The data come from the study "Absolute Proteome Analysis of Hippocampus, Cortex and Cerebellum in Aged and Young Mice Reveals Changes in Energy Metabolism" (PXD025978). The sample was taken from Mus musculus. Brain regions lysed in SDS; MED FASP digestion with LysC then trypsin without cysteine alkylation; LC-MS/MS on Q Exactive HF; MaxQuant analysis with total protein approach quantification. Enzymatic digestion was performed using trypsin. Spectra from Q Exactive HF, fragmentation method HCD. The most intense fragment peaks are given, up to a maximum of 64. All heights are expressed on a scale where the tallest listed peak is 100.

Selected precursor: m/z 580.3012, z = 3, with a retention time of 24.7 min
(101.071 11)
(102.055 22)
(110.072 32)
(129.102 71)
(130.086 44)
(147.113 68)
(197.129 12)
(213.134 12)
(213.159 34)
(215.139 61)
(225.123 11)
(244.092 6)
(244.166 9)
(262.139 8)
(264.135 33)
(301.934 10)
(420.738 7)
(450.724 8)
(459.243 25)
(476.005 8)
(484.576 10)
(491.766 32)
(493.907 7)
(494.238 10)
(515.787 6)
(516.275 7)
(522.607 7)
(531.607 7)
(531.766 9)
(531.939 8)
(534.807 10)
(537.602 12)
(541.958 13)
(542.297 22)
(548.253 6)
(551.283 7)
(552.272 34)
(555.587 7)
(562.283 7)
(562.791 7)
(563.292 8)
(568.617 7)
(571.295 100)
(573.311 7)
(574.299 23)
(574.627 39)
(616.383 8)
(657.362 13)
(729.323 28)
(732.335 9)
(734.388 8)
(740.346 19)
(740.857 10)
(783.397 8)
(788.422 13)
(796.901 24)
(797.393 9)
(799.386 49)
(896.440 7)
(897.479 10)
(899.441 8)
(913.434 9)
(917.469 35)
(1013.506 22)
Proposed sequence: DREAAEGLGSHERAIK, probability 0.90
Elemental formula: C71H119N25O26
Monoisotopic mass: 1737.8758 Da
Matched intensity: 37%
Cleavages seen: 8 of 15
Precursor neutral mass: 1737.882 Da
Order not shown by the fragments: E3-G7, S10-H11, E12-A14
Peak annotations:
| m/z | ion |
|---|---|
| 129.102 | y1-18 |
| 147.113 | y1 |
| 130.086 | y1-17 |
| 574.627 | prec-17^3+ |
| 110.072 | imm. H |
| 729.323 | b7 |
| 796.901 | b15^2+ |
| 574.299 | prec-18^3+ |
| 542.297 | y15^3+ 13C |
| 102.055 | imm. E |
| 740.346 | b14^2+ |
| 541.958 | y15^3+ |
| 897.479 | y8 |
| 899.441 | b9 |
| 616.383 | y5 |
| 734.388 | y14^2+ |
| 420.738 | y7^2+ |